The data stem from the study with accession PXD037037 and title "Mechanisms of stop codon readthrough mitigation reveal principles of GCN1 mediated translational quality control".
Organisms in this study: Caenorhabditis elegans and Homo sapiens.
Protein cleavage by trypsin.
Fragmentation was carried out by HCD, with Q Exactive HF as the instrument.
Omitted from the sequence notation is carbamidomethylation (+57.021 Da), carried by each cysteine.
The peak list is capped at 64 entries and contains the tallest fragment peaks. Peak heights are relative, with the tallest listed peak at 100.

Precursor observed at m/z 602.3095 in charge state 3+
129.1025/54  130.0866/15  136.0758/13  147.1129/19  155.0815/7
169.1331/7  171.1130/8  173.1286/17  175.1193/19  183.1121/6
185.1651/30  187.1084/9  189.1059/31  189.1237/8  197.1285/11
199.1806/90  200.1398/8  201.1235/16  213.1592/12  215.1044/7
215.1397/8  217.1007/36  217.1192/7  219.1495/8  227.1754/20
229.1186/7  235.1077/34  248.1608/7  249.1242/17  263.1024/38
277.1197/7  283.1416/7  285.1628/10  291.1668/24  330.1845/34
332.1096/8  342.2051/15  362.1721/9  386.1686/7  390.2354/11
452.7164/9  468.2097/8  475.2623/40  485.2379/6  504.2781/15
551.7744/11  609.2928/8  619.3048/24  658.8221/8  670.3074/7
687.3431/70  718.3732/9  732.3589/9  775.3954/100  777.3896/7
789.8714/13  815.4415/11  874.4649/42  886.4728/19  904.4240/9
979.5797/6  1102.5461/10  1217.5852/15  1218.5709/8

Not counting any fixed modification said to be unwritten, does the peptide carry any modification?
No.

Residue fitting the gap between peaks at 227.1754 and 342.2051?
The gap comes to 115.0297. The residue that fits is aspartate (D), residue mass 115.0269.

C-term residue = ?
Arginine [R].

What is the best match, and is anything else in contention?
LIDFVDSEAKPDAGTAR
Est. probability: 99%
Also possible: none in contention

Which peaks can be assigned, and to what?
199.1806	a2
687.3431	y7
475.2623	y5
227.1754	b2
886.4728	y9
175.1193	y1
342.2051	b3
1217.5852	y12
789.8714	y15(2+)
815.4415	y8
551.7744	y11(2+)
1102.5461	y11
732.3589	y14(2+)
362.1721	internal DFV
658.8221	y13(2+)
332.1096	internal DSE
609.2928	y12(2+)
670.3074	y7-17

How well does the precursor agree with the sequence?
A theoretical m/z of 602.3074 puts the error at +3.5 ppm.

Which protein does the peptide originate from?
Phosphatidylinositol 4-kinase type 2 (CELE_ZC8.6, Q23083, Caenorhabditis elegans), residues 354 to 370.